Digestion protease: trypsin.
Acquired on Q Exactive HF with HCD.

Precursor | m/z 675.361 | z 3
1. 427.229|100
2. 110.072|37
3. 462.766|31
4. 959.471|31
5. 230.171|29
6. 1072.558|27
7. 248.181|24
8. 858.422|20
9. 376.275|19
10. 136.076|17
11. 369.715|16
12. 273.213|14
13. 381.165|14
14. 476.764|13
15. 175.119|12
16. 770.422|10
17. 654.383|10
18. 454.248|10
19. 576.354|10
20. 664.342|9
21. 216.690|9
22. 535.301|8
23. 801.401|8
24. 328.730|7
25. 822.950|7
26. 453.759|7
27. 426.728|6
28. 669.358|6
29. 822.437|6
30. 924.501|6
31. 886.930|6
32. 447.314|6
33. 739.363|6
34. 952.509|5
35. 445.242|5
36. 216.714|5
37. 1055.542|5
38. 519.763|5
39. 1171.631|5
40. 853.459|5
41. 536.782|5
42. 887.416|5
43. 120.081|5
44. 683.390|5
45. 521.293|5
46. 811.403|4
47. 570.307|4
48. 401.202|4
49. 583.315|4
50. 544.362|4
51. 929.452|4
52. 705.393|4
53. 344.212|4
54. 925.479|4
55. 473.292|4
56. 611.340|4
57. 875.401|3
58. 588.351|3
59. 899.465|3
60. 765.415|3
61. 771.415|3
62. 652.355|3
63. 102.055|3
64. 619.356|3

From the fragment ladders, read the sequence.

Since the precursor at m/z 675.361 has charge 3+, its neutral mass is 2023.061 Da.

Series: y; read from: C-terminus; start: water plus a proton (19.018):
y1 175.119: +156.101 = R
y ion 535.301: +360.182 = an unassigned stretch
y ion 664.342: +129.041 = E
y ion 801.401: +137.059 = H
y ion 858.422: +57.021 = G
y ion 959.471: +101.049 = T
y ion 1072.558: +113.087 = L/I
y ion 1171.631: +99.073 = V
Gap between the last y ion and the whole peptide (MH+): 852.44 = an unassigned stretch

b series (read from the N-terminus; start 1.007, a proton):
b1 381.165: +380.158 = C(+47.98) with the terminal +229.16
b3 853.459: +472.294 = a gap that fits D + K(+229.16) (order open)
b4 952.509: +99.050 = V

That gives [+229.1629]-C[+47.9847]<472.294>VLTGHE<360.182>R; these steps do not settle the rest. Mass does not tell L from I, so L stands for either.

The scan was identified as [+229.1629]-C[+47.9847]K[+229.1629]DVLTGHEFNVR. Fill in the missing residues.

The gap of 472.294 is K[+229.1629]D, calculated 472.285.
The gap of 360.182 is FNV, calculated 360.180.
Total: 2023.056 Da calculated, 2023.061 Da from the precursor.

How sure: very likely
Assigned peaks: 427.23: b(3)++ | 110.07: H immonium | 959.47: y(8) | 230.17: cleaved tag | 1072.56: y(9) | 858.42: y(7) | 369.72: b(2)++ | 381.17: b(1) | 476.76: b(4)++ | 175.12: y(1) | 664.34: y(5) | 535.30: y(4) | 801.40: y(6) | 669.36: precursor-H2O+++ | 952.51: b(4) | 1171.63: y(10) | 853.46: b(3) | 536.78: y(9)++ | 120.08: F immonium | 401.20: y(6)++ | 925.48: b(12)++ | 473.29: internal K[+229.1629]D | 102.06: E immonium